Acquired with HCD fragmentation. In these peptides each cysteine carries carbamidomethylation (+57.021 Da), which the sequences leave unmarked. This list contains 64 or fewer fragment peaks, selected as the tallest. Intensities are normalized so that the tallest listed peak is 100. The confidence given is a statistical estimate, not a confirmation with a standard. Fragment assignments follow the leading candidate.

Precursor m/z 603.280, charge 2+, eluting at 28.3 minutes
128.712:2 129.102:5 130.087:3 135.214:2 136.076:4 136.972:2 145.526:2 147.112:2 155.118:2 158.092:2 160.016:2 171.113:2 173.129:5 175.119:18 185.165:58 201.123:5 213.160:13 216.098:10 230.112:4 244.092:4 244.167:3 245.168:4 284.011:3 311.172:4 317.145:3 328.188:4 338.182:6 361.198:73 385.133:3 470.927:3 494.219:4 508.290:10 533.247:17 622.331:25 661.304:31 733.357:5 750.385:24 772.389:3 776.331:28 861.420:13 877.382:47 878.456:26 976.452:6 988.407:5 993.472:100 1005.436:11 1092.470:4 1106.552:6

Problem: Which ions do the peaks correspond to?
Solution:
158.092: y1-NH3
173.129: a2
175.119: y1
201.123: b2
216.098: internal SQ
230.112: internal QT
244.092: internal DGA
311.172: b3-H2O
317.145: internal SQT
361.198: y2
494.219: y9-H2O²⁺
533.247: y4
661.304: y6
776.331: y7
877.382: y8
988.407: y9-NH3
1005.436: y9
1092.470: y10

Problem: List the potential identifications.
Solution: LSQTDGAGDWR - firm, 99%